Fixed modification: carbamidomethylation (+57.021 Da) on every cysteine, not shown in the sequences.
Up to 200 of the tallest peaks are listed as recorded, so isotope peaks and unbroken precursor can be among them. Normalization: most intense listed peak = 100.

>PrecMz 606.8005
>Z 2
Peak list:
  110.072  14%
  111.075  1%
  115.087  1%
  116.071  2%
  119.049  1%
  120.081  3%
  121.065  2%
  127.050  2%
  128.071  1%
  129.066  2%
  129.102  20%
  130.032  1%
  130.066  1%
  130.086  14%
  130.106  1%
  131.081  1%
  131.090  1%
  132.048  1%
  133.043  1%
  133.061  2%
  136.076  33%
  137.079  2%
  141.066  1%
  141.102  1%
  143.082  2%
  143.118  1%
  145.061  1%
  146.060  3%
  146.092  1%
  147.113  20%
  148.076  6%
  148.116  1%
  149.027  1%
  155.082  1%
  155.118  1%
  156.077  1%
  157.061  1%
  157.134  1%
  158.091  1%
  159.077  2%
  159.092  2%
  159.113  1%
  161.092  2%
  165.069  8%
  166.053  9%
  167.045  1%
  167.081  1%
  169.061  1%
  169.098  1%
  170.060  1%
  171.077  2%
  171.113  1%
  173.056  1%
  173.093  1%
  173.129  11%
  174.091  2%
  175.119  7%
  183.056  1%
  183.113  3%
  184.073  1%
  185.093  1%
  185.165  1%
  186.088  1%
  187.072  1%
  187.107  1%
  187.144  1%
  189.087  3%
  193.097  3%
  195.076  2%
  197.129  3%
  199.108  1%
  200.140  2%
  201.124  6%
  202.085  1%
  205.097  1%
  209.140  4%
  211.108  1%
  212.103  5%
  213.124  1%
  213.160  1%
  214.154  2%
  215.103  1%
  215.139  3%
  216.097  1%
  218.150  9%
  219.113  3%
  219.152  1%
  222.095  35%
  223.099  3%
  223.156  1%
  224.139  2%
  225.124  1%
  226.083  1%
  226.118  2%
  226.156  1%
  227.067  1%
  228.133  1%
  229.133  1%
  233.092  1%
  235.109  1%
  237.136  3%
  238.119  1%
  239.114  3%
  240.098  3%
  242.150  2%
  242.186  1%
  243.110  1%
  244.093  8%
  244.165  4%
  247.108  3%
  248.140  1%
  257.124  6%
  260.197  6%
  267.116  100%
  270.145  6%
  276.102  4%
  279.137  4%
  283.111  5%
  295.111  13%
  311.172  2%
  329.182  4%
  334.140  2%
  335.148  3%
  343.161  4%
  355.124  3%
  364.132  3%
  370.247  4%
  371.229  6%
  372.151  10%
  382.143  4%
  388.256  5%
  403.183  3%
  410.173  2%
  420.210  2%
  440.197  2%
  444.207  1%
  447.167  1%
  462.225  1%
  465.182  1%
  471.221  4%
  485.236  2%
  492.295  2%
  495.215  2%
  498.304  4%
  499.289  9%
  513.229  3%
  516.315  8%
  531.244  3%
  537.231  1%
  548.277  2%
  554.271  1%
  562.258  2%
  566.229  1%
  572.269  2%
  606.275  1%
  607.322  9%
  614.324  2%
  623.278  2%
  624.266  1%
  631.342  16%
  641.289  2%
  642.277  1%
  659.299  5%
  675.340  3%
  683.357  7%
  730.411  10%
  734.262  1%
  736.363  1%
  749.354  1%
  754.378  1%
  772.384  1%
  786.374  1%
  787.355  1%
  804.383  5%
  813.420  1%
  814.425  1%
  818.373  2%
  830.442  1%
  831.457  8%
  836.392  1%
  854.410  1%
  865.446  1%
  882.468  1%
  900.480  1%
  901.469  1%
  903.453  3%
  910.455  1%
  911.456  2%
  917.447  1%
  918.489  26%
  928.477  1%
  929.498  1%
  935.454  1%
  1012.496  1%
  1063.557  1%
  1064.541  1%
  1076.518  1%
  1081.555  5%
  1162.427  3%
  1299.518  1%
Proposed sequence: MYSTVDQQIK, near certain
Mods: none; Elemental formula: C52H85N13O18S; Share of listed intensity explained: 54%; Measured neutral mass: 1211.586 Da
Peak labels:
- 147.113: y1 +K
- 260.197: y2 +I
- 388.256: y3 +Q
- 516.315: y4 +Q
- 631.342: y5 +D
- 730.411: y6 +V
- 831.457: y7 +T
- 918.489: y8 +S
- 1081.555: y9 +Y
- 295.111: b2 +MY
- 382.143: b3 +S
- 129.102: y1-H2O
- 130.086: y1-NH3
- 242.186: y2-H2O
- 370.247: y3-H2O
- 371.229: y3-NH3
- 498.304: y4-H2O
- 499.289: y4-NH3
- 814.425: y7-NH3
- 900.480: y8-H2O
- 901.469: y8-NH3
- 364.132: b3-H2O
- 465.182: b4-H2O
- 267.116: a2
- 161.092: int ST-CO
- 171.077: int ST-H2O
- 173.129: int TV-CO
- 183.113: int TV-H2O
- 187.107: int VD-CO
- 189.087: int ST
- 201.124: int TV
- 214.154: int QI-CO
- 215.103: int VD
- 216.097: int DQ-CO
- 242.150: int QI
- 244.093: int DQ
- 257.124: int QQ
- 343.161: int VDQ
- 372.151: int DQQ
- 403.183: int STVD
- 444.207: int TVDQ
- 471.221: int VDQQ
- 485.236: int DQQI
- 136.076: imm. Y
- 131.090: y1-NH3 13C
- 137.079: imm. Y 13C
- 148.116: y1 13C

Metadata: Organisms in this study: Spodoptera frugiperda and Trichoplusia ni. The sample: strain: Sf21; material: cells; extract: tryptic peptides, high pH reversed-phase prefractionated; method: MaxQuant Andromeda peak list, HCD FTMS. Protein digestion was performed with trypsin. These are deconvoluted peaks, so an ion of higher charge, the precursor included, can appear at its 1+ m/z.